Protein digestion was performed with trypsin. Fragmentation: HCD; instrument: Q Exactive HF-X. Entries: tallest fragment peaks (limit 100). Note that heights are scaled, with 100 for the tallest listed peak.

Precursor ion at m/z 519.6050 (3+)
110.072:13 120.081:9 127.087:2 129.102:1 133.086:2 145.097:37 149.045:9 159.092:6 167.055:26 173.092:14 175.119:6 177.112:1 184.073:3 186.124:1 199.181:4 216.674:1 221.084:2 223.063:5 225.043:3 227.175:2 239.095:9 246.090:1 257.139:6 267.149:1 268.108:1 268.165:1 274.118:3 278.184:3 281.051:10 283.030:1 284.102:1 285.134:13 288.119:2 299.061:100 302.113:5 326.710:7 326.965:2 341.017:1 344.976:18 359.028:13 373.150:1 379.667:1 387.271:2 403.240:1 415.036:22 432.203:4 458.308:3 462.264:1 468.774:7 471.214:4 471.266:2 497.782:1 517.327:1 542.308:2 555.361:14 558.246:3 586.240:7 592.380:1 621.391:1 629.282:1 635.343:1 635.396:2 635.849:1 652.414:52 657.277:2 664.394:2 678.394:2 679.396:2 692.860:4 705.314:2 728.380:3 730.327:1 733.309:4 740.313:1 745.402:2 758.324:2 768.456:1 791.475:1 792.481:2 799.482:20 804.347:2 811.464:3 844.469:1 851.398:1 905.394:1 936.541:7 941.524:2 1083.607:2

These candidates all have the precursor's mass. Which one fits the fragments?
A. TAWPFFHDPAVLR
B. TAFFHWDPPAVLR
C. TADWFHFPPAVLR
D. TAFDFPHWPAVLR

It is C, TADWFHFPPAVLR. A count of matched b and y ions gives 8 for A, 11 for B, 20 for C and 8 for D.

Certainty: 0.99
Peaks accounted for:
m/z 110.07: imm. H
m/z 120.08: imm. F
m/z 145.10: a(2)
m/z 159.09: imm. W
m/z 173.09: b(2)
m/z 175.12: y(1)
m/z 268.17: PAV internal
m/z 278.18: y(5)^2
m/z 288.12: b(3)
m/z 326.71: y(6)^2
m/z 373.15: ADW internal
m/z 379.67: b(6)^2
m/z 387.27: y(3)
m/z 432.20: FHF internal
m/z 458.31: y(4)
m/z 468.77: y(8)^2
m/z 471.21: WFH internal
m/z 542.31: y(9)^2
m/z 555.36: y(5)
m/z 586.24: DWFH internal
m/z 635.34: y(10)^2
m/z 635.85: y(10)^2 13C
m/z 652.41: y(6)
m/z 692.86: y(11)^2
m/z 728.38: y(12)^2
m/z 730.33: a(6)
m/z 740.31: b(6)-H2O
m/z 758.32: b(6)
m/z 799.48: y(7)
m/z 905.39: b(7)
m/z 936.54: y(8)
m/z 1083.61: y(9)